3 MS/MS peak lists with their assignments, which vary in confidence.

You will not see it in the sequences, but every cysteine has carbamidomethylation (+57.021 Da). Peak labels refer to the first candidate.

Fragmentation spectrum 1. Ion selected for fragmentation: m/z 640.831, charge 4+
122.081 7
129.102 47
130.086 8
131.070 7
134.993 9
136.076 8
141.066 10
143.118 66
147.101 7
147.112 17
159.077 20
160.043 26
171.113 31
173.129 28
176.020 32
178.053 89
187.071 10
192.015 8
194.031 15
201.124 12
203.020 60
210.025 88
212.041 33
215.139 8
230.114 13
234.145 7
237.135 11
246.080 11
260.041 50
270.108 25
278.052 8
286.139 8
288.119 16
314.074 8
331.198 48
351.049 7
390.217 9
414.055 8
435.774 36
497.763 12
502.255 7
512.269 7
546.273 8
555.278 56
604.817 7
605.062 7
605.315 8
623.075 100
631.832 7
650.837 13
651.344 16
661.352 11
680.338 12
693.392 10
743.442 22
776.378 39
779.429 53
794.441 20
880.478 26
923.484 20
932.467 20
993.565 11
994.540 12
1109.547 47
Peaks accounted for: y1-H2O at 129.102, y1-NH3 at 130.086, y1 at 147.112, a2 at 173.129, b2 at 201.124, y2 at 234.145, y3 at 331.198, b12++ at 650.837, b12++ iso1 at 651.344, y6 at 661.352, y7 at 776.378, y9 at 932.467
First choice: TVKVNWKADGNSVTQGVDTTQPSK (probable)
Explained intensity: 18%

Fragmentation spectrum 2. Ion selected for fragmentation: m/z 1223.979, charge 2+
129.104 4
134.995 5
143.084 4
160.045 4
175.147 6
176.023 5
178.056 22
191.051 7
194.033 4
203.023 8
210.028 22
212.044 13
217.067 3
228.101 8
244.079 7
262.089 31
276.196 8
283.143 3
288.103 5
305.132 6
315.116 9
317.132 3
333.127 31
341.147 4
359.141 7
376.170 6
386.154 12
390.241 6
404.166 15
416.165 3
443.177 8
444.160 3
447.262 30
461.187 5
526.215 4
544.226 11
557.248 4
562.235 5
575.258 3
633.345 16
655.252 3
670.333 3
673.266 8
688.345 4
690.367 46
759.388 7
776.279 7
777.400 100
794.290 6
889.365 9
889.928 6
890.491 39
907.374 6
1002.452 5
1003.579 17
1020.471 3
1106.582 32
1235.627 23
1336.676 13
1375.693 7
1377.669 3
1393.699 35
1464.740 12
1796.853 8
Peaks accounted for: nothing assigned
First choice: no reliable match

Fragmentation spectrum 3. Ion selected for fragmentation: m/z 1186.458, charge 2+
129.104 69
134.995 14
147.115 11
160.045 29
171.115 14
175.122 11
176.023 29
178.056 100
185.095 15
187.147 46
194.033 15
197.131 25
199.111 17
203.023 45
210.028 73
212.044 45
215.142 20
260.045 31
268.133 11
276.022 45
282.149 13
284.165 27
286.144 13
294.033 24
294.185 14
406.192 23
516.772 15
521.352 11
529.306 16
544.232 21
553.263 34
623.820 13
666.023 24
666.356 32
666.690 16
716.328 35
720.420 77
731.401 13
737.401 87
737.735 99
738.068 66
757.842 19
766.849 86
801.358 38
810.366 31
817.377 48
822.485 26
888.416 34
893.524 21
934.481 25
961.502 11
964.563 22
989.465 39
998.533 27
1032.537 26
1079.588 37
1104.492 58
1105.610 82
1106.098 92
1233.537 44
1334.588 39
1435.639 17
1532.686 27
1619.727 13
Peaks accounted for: nothing assigned
First choice: no peptide assigned

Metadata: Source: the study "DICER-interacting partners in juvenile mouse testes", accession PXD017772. Source species: Mus musculus. Recorded for this sample: material: testis lysate; time: 17-18 days postpartum; treatment: control immunoprecipitation (rabbit IgG); extract: immunoprecipitate, on-bead trypsin digest. The protease used was trypsin. Fragmentation by HCD; spectra measured on Q Exactive HF-X.